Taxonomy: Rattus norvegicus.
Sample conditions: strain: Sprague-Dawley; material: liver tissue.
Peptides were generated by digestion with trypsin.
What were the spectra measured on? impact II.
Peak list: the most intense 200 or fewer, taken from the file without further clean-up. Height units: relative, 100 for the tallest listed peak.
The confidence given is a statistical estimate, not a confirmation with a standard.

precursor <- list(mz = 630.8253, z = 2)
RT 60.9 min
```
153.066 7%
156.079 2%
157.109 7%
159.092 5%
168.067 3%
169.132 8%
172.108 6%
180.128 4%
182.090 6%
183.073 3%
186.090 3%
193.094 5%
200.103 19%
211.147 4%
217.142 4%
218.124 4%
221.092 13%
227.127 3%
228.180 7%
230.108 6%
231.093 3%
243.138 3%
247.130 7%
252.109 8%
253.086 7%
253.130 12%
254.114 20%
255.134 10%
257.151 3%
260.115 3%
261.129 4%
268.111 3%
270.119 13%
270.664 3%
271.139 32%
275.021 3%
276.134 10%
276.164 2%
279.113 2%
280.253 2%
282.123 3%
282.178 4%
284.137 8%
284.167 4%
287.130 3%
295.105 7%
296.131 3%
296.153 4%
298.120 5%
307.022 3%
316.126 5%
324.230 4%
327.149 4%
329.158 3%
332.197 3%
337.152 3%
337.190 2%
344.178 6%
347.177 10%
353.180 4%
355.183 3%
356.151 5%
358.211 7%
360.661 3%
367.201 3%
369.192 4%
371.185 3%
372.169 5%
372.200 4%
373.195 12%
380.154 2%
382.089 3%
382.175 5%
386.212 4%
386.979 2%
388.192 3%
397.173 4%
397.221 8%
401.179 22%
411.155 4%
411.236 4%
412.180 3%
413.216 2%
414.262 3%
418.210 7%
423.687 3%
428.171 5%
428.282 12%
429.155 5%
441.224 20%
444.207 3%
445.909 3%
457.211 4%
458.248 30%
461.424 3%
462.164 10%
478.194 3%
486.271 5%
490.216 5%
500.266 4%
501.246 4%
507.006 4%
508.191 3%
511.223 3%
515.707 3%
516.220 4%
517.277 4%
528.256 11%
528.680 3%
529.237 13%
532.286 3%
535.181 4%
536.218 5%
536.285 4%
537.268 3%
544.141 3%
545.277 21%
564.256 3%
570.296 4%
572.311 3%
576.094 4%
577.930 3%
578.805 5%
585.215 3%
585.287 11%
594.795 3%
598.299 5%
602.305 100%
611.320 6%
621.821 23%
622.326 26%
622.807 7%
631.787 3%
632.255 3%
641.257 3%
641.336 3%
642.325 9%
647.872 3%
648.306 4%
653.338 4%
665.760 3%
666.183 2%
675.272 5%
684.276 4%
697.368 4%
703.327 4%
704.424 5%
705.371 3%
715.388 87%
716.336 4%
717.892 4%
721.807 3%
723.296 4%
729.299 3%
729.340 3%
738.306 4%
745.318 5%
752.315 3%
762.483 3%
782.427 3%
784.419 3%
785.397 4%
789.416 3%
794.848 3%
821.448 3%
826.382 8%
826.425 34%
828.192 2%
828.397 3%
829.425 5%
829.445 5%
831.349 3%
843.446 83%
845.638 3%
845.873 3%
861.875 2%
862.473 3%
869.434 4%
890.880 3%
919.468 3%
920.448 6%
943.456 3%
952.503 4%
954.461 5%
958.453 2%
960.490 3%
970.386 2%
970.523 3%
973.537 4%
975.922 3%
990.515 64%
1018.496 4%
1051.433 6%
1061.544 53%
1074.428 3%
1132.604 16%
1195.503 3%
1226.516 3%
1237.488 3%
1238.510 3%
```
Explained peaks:
* 458.25 = y3 +PWR
* 545.28 = y4 +S
* 602.31 = y5 +G
* 715.39 = y6 +L
* 843.45 = y7 +Q
* 990.52 = y8 +F
* 1061.54 = y9 +A
* 1132.60 = y10 +A
* 200.10 = b2 +QA
* 271.14 = b3 +A
* 418.21 = b4 +F
* 157.11 = y1-H2O
* 344.18 = y2-NH3
* 441.22 = y3-NH3
* 585.29 = y5-NH3
* 697.37 = y6-H2O
* 826.43 = y7-NH3
* 413.22 = y7-H2O(2+)
* 182.09 = b2-H2O
* 183.07 = b2-NH3
* 253.13 = b3-H2O
* 254.11 = b3-NH3
* 401.18 = b4-NH3
* 528.26 = b5-H2O
* 529.24 = b5-NH3
* 641.34 = b6-H2O
* 642.33 = b6-NH3
* 785.40 = b8-H2O
* 172.11 = a2
* 621.82 = p-H2O(2+)
* 622.33 = p-NH3(2+)
* 276.13 = internal FQ
* 284.14 = internal PW
* 159.09 = Imm-W
Best candidate: QAAFQLGSPWR
Est. probability: 99%
Next best: none
Mods: none | Error: -4.0 ppm | Explained intensity: 53% | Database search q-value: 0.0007 | Protein: Aldehyde dehydrogenase, mitochondrial (Aldh2, P11884) | Termini: one end was not made by the enzyme | Residues whose order the peaks leave open: P9-R11